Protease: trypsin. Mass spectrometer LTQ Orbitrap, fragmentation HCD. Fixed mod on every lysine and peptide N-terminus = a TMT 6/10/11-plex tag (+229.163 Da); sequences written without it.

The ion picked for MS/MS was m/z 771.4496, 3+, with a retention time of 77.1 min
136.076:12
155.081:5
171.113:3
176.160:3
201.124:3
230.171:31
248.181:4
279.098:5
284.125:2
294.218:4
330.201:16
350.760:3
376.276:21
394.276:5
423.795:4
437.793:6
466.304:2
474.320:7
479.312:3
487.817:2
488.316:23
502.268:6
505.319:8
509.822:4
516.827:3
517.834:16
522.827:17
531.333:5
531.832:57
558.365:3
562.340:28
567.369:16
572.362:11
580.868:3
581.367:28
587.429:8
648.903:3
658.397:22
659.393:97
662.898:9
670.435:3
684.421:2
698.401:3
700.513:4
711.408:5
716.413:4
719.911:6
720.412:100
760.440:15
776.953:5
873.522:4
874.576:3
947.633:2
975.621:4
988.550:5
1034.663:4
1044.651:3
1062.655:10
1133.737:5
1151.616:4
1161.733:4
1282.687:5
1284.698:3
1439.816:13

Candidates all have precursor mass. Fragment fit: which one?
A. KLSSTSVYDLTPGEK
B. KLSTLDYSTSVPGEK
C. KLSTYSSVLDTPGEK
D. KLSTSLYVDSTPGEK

Best fit: A
The number of matched b and y ions is 26 for A, 10 for B, 14 for C and 14 for D.

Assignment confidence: very strong
Annotated peaks: 136.08: Imm-Y | 155.08: int PG | 201.12: int LS | 230.17: cleaved tag | 279.10: int YD | 284.13: int PGE | 294.22: b1++ | 330.20: y4++ | 350.76: b2++ | 376.28: y1 | 394.28: b3++ | 437.79: b4++ | 479.31: b5-H2O++ | 488.32: b5++ | 505.32: y2 | 522.83: b6-H2O++ | 531.83: b6++ | 562.34: y3 | 572.36: b7-H2O++ | 581.37: b7++ | 587.43: b1 | 659.39: y4 | 662.90: b8++ | 700.51: b2 | 711.41: b9-H2O++ | 720.41: b9++ | 760.44: y5 | 776.95: b10++ | 873.52: y6 | 874.58: b4 | 947.63: a5 | 975.62: b5 | 988.55: y7 | 1034.66: a6 | 1044.65: b6-H2O | 1062.66: b6 | 1133.74: a7 | 1151.62: y8 | 1161.73: b7 | 1439.82: b9